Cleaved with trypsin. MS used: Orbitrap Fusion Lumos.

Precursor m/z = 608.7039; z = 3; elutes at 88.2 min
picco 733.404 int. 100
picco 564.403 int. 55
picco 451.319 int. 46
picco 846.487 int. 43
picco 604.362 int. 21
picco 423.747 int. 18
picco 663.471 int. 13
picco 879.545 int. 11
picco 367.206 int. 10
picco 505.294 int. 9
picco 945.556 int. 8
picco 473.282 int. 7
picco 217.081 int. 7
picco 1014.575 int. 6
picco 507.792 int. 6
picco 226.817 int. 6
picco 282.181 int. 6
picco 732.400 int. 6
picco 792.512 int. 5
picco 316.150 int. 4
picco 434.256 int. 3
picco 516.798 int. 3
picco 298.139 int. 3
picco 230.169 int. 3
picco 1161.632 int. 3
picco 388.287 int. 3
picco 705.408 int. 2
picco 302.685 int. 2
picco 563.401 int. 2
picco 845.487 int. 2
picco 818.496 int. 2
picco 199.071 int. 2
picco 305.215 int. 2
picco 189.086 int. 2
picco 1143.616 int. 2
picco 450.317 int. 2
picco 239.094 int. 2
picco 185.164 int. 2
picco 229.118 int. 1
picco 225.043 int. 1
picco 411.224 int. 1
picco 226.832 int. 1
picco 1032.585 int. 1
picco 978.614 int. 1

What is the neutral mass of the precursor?
1823.090 Da, calculated as (m/z − 1.00728) × 3.

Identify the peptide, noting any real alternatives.
- [TMTpro]-EAVEIVSEVLK[TMTpro], confident, 99%

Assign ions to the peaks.
189.086: SE-CO internal; 199.071: SE-H2O internal; 217.081: SE internal; 229.118: VE internal; 298.139: VSE-H2O internal; 305.215: intact tag; 316.150: VSE internal; 434.256: b1; 451.319: y1; 505.294: b2; 564.403: y2; 604.362: b3; 663.471: y3; 705.408: a4; 733.404: b4; 792.512: y4; 818.496: a5; 846.487: b5; 879.545: y5; 945.556: b6; 978.614: y6; 1014.575: b7-H2O; 1032.585: b7; 1143.616: b8-H2O; 1161.632: b8